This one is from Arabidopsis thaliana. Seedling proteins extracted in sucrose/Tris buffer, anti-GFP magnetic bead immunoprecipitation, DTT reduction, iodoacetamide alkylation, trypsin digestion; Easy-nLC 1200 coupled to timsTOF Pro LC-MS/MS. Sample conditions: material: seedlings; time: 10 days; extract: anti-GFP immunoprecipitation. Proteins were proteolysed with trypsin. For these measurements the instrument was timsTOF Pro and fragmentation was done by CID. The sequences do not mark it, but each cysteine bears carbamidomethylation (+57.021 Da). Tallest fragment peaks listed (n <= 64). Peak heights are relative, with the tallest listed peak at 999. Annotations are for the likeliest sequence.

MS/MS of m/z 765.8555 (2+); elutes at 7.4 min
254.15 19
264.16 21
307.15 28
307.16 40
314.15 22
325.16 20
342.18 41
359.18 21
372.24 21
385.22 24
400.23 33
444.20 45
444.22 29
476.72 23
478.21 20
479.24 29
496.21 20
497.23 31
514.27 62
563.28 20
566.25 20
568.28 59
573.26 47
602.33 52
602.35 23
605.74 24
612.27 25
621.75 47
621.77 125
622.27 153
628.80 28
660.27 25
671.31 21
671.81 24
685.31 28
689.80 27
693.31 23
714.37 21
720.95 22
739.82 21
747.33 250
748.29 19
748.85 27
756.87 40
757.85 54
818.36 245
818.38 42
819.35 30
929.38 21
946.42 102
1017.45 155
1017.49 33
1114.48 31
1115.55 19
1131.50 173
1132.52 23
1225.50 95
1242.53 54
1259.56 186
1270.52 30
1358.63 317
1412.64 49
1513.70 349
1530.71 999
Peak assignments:
307.15,y2+
444.20,y3+
747.33,y6+
818.36,y7+
946.42,y8+
1017.45,y9+
1131.50,y10+
566.25,y10++
1259.56,y11+
1358.63,y12+
400.23,b4+
514.27,b5+
929.38,y8-NH3+
1114.48,y10-NH3+
1242.53,y11-NH3+
621.77,y11-NH3++
671.31,y12-NH3++
1412.64,y13-NH3+
254.15,b3-H2O+
568.28,b6-NH3+
1530.71,prec+
314.15,internal QNA
342.18,internal VQN
622.27,y11-NH3++ M+1
671.81,y12-NH3++ M+1
Plausible peptides:
- TAVQNAQASSEHCK (0.99)
Modified residues: only the fixed ones
Mass error: +4.7 ppm
Intensity explained: 68%